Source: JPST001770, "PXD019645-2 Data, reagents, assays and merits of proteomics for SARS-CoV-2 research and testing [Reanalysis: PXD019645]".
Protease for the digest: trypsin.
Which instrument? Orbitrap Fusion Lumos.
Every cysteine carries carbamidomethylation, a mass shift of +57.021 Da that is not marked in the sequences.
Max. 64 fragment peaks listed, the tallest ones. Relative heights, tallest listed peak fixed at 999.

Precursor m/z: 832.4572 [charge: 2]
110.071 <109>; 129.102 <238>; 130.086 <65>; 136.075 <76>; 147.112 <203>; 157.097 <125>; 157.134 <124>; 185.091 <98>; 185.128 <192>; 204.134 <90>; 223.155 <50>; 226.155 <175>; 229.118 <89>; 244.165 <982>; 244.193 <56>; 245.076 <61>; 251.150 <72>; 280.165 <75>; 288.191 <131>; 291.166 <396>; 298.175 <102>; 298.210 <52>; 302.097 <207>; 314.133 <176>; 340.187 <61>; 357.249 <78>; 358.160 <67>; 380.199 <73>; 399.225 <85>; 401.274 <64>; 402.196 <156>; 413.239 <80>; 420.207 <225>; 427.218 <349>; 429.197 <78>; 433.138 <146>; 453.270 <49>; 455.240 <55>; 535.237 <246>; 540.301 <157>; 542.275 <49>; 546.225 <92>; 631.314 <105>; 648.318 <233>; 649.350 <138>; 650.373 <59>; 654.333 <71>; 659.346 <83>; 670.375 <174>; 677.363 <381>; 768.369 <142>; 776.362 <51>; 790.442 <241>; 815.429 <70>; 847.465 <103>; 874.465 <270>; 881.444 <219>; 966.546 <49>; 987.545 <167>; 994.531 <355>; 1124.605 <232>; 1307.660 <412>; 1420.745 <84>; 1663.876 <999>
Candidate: SPLELHIGFPTDIPK, 50%; or SPLELHIGFPTDLPK, 50%
Neutral mass: 1662.900 Da
Annotated peaks (top candidate):
y1+: 147.112
y2+: 244.165
y3+: 357.249
y6+: 670.375
y8+: 874.465
y9+: 987.545
y10+: 1124.605
b2+: 185.091
b3+: 298.175
b4+: 427.218
b5+: 540.301
b6+: 677.363
b7+: 790.442
b8+: 847.465
b9+: 994.531
b12+: 1307.660
b12++: 654.333
b13+: 1420.745
y1-H2O+: 129.102
y1-NH3+: 130.086
y2-H2O+: 226.155
b3-H2O+: 280.165
b6-H2O+: 659.346
a2+: 157.097
a4+: 399.225
LH-CO internal: 223.155
DI internal: 229.118
LH internal: 251.150
PTD internal: 314.133
PLE internal: 340.187
PLEL internal: 453.270
HIGF internal: 455.240
immonium H: 110.071